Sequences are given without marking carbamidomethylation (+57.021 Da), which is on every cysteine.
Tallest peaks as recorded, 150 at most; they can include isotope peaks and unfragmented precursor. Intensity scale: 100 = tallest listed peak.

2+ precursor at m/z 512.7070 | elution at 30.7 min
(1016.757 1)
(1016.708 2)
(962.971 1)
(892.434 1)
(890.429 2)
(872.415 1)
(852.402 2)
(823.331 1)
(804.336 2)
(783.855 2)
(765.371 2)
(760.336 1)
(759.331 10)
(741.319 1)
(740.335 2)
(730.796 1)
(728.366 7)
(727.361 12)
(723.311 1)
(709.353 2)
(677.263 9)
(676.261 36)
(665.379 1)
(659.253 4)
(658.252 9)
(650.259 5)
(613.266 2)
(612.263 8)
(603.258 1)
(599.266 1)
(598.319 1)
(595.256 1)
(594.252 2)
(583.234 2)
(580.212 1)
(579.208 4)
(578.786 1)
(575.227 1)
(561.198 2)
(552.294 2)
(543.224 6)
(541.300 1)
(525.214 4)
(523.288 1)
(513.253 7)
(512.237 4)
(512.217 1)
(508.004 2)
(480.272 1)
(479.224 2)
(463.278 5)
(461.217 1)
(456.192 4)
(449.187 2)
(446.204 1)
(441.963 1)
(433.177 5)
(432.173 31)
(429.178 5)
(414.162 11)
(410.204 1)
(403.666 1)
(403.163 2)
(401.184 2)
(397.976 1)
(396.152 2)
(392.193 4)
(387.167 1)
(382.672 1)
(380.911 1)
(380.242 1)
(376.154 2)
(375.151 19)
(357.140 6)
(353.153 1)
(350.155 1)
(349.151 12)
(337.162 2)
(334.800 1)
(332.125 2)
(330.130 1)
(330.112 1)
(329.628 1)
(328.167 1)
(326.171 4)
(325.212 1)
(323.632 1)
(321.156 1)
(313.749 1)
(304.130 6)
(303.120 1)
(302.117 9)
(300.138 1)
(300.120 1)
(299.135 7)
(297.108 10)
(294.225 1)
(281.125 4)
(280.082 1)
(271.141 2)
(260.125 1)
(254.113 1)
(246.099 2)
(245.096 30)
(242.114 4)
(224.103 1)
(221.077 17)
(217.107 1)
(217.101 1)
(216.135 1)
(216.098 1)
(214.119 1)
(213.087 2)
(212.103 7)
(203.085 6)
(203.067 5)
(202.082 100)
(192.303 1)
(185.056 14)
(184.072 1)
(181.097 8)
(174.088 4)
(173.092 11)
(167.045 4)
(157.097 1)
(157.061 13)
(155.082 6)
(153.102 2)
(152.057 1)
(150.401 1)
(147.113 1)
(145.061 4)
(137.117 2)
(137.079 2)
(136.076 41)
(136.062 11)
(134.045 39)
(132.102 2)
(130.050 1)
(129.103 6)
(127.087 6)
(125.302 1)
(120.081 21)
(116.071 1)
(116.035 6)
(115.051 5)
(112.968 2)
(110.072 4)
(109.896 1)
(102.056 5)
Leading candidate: SNFPM[Oxidation]GPGSD
Certainty: firm
Modified residues: oxidation on M5; Precursor error: +2.6 ppm; Protein match: Single-stranded DNA-binding protein 3 (SSBP3, Q9BWW4)
Marked peaks:
202.082	b2
134.045	y1
676.261	y7
432.173	y5
245.096	PM[Oxidation] internal
120.081	imm. F
375.151	y4
221.077	y2
185.056	b2-NH3
349.151	b3
414.162	y5-H2O
759.331	y8-CH4SO
677.263	y7 isotope
302.117	PM[Oxidation]G internal
658.252	y7-H2O
612.263	y7-CH4SO
299.135	GPGS internal
212.103	GPG internal
203.085	b2 isotope
116.035	y1-H2O
357.140	y4-H2O
127.087	GP-CO internal
155.082	GP internal
543.224	PM[Oxidation]GPGS internal
433.177	y5 isotope
650.259	b6
203.067	y2-H2O
429.178	b4-NH3
579.208	y6
659.253	y7-H2O isotope
174.088	a2
456.192	PM[Oxidation]GPG internal
242.114	PGS internal
145.061	GS internal
332.125	b3-NH3
740.335	b8-CH4SO
613.266	y7-CH4SO isotope
246.099	PM[Oxidation] internal isotope
561.198	y6-H2O
376.154	y4 isotope
804.336	b8
449.187	FPM[Oxidation]G internal
760.336	y8-CH4SO isotope
184.072	b2-H2O
321.156	a3
350.155	b3 isotope
217.101	PM[Oxidation]-CO internal
446.204	b4
303.120	PM[Oxidation]G internal isotope
300.138	GPGS internal isotope
224.103	PGS-H2O internal
575.227	b5-H2O
823.331	y8
580.212	y6 isotope

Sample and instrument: The sample is from Homo sapiens. Recorded for this sample: strain: SH-SY5Y; material: cells; genotype: tetracycline-inducible TrkA expression, induced; treatment: NGF with and without cycloheximide, unstimulated control (SILAC mix); method: Q Exactive, triple SILAC labelling; extract: phosphopeptides, SCX fractionation and TiO2 enrichment; silac time points: 0 min, 120 min, 120 min with cycloheximide; fraction: SCX S03_S04_S05_S06. The fragments were produced by HCD.